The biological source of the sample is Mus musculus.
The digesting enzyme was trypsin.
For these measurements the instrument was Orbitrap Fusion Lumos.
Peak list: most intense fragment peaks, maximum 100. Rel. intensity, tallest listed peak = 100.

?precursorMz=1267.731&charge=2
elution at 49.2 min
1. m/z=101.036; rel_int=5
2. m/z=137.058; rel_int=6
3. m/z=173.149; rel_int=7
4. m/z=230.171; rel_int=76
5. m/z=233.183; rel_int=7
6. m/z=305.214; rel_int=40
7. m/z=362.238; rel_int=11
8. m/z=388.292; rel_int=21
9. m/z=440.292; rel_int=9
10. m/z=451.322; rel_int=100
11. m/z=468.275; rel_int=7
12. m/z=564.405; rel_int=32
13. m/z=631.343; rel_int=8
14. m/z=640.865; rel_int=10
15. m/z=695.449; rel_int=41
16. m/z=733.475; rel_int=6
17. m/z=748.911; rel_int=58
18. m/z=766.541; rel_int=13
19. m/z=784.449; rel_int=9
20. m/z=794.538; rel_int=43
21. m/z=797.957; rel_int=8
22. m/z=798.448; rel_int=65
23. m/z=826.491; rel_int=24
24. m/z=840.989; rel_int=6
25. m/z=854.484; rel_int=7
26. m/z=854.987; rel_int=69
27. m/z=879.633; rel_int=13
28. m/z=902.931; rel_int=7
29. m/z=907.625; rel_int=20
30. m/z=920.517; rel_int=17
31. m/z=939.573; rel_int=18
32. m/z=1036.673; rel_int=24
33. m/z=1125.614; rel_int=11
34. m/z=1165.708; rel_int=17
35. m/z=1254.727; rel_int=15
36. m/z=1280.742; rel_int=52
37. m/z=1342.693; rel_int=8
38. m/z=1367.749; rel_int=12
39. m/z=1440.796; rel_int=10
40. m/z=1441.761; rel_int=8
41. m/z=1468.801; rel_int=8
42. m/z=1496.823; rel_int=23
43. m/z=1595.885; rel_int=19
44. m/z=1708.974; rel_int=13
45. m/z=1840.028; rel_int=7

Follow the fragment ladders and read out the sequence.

For the precursor at m/z 1267.731 in charge state 2+, the neutral mass is 2533.447 Da.

The y ladder begins at 19.018 (water plus a proton) and is read from the C-terminus:
y1 451.322: +432.304 = K(+304.21)
y2 564.405: +113.083 = L/I
y3 695.449: +131.044 = M
y4 826.491: +131.042 = M
y5 939.573: +113.082 = L/I
y(n) 1254.727: +315.154 = an unresolved gap
Remainder from the last y ion to MH+: 1279.73 = an unresolved gap

b ions in order from the N-terminus, measured from a proton (1.007):
b1 362.238: +361.231 = G with the terminal +304.21
b2 794.538: +432.300 = K(+304.21)
b3 907.625: +113.087 = L/I
b4 1036.673: +129.048 = E
b5 1165.708: +129.035 = E
b6 1280.742: +115.034 = D
b8 1496.823: +216.081 = a gap (could be D + T, or E + S, in either order)
b9 1595.885: +99.062 = V
b10 1708.974: +113.089 = L/I
b11 1840.028: +131.054 = M
Gap between the last b ion and the whole peptide (MH+, less water): 676.42 = an unresolved gap

Putting the steps together: [TMTpro]-GK[TMTpro]LEED[216.081 Da]VLMMLK[TMTpro]. This is not a full sequence. Each L may be isoleucine.

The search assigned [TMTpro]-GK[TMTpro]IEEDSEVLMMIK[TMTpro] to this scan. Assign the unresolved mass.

Gap 216.081 -> SE (216.075)
The peptide's calculated mass is 2533.432 Da.

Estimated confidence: 99%
Peak labels: y1 (451.322), y2 (564.405), y3 (695.449), y4 (826.491), y5 (939.573), y8 (1254.727), b1 (362.238), b2 (794.538), b3 (907.625), b4 (1036.673), b5 (1165.708), b6 (1280.742), b8 (1496.823), b8++ (748.911), b9 (1595.885), b9++ (798.448), b10 (1708.974), b10++ (854.987), b11 (1840.028), b11++ (920.517), a2 (766.541), a3 (879.633), whole tag (305.214)